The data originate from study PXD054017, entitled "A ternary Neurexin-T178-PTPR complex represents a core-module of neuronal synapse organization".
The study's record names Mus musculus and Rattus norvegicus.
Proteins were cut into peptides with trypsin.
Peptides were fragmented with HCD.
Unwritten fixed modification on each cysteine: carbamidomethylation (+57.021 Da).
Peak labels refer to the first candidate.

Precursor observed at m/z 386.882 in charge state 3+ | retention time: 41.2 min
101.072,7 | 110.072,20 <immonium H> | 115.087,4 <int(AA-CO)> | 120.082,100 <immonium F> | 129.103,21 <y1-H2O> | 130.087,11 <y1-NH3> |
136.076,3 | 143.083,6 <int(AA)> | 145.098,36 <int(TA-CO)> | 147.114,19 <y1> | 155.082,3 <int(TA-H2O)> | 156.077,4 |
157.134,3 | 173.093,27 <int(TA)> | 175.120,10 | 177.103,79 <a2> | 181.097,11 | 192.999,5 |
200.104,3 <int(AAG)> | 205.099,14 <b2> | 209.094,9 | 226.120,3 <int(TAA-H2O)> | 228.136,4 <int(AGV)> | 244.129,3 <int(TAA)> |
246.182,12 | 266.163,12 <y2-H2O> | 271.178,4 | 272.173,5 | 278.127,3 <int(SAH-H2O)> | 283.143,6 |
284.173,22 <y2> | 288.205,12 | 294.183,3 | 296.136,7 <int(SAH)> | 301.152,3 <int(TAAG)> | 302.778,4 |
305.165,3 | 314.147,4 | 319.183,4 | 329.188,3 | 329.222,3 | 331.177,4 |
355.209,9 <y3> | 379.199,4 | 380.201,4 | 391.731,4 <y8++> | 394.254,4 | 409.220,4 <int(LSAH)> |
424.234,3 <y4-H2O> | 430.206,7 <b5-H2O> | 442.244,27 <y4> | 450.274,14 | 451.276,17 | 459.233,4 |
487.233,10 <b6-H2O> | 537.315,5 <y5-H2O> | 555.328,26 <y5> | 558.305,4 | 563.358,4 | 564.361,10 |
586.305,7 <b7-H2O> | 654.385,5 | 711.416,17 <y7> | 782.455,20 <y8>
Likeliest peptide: GFTAAGVLSAHK [99%]
PTMs: none
Calculated monoisotopic mass: 1157.6193 Da
Explained intensity: 74%
Backbone bonds with an ion: 8 of 11
Precursor neutral mass: 1157.624 Da
Order not fixed by the main ion series: G1-F2, T3-A4, G6-V7